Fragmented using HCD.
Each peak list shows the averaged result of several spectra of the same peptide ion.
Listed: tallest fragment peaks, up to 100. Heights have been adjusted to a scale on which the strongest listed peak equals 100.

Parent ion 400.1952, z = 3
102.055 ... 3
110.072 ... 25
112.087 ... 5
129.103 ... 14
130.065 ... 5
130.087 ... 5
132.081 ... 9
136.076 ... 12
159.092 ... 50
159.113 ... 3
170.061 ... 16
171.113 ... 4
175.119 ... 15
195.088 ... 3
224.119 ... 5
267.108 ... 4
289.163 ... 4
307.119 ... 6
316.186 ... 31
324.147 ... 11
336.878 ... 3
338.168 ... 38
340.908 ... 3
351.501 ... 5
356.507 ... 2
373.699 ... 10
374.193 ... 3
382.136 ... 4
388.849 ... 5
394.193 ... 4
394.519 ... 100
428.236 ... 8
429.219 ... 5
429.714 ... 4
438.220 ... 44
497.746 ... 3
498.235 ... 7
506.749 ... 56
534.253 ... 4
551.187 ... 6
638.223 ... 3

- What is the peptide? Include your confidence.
  WHEDSVRNR
Match confidence: 0.99
Other possibilities: none

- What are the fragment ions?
  175.119 y1 | 289.163 y2 | 316.186 y5^2 | 373.699 y6^2 | 438.220 y7^2 | 506.749 y8^2 | 338.168 y8^3 | 324.147 b2 | 428.236 y3-NH3 | 429.219 y7-H2O^2 | 497.746 y8-H2O^2 | 498.235 y8-NH3^2 | 394.193 precursor-H2O^3 | 394.519 precursor-NH3^3 | 267.108 HE internal | 382.136 HED internal | 102.055 imm(E) | 110.072 imm(H) | 112.087 imm(R-NH3) | 159.092 imm(W) | 429.714 y7-H2O^2 M+1